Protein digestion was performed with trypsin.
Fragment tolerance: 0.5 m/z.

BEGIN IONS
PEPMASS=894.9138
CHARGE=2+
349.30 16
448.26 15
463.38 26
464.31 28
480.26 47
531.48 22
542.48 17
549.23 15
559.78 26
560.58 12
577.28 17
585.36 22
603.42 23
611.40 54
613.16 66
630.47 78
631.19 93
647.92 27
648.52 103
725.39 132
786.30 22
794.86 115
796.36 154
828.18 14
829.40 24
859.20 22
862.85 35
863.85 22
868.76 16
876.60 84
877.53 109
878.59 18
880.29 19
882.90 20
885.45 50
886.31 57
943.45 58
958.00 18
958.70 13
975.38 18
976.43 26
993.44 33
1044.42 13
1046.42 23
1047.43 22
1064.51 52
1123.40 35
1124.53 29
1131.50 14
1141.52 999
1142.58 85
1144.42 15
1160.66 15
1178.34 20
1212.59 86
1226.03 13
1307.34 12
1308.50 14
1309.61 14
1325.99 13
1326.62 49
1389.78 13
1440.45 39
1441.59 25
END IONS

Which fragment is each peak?
464.31 y4, 611.40 y5, 631.19 b6-NH3, 725.39 y6, 794.86 y14^2+, 796.36 y7, 829.40 b8-NH3, 943.45 y8, 976.43 b9-NH3, 993.44 b9, 1046.42 b10-H2O, 1064.51 b10, 1141.52 y10, 1142.58 y10 iso1, 1212.59 y11, 1326.62 y12

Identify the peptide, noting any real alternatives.
VTFDNAPTFANFDSSR (99%)